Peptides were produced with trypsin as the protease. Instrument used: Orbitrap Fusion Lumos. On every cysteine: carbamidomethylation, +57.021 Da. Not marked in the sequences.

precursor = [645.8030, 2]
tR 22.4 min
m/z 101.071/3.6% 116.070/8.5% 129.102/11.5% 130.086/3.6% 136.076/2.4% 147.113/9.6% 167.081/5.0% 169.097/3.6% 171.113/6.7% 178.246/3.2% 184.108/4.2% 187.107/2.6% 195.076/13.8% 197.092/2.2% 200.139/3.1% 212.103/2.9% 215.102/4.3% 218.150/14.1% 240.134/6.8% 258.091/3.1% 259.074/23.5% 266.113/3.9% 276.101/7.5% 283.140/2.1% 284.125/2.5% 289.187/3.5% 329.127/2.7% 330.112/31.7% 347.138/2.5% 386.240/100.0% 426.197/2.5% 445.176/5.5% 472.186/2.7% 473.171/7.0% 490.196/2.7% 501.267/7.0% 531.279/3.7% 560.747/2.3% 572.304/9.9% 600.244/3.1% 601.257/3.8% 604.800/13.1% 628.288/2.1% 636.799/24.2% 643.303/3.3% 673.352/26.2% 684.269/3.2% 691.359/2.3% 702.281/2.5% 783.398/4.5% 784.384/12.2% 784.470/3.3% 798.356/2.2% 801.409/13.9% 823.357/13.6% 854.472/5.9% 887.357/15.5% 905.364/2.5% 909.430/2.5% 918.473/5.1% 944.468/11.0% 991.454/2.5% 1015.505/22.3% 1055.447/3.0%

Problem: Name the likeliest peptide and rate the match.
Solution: QM[+15.9949]AE[+14.0157]QTADPAAK, high, 90%

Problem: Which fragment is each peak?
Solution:
a1: 101.071
y1-H2O: 129.102
y1-NH3: 130.086
y1: 147.113
int PA: 169.097
int AE[+14.0157]-CO: 187.107
int AE[+14.0157]-H2O: 197.092
y2-H2O: 200.139
b2-CH4SO: 212.103
int AE[+14.0157]: 215.102
y2: 218.150
int PAA: 240.134
b2-H2O: 258.091
b2-NH3: 259.074
b2: 276.101
b3-CH4SO: 283.140
int ADP: 284.125
y3: 289.187
b3-H2O: 329.127
b3-NH3: 330.112
b3: 347.138
y4: 386.240
b4-CH4SO: 426.197
b4-H2O: 472.186
b4-NH3: 473.171
b4: 490.196
y5: 501.267
y6: 572.304
b5-H2O: 600.244
p-H2O++: 636.799
y7: 673.352
b6-NH3: 702.281
y8-H2O: 783.398
y8-NH3: 784.384
y8: 801.409
b8-H2O: 887.357
b8: 905.364
y9: 944.468
y10: 1015.505
b10-H2O: 1055.447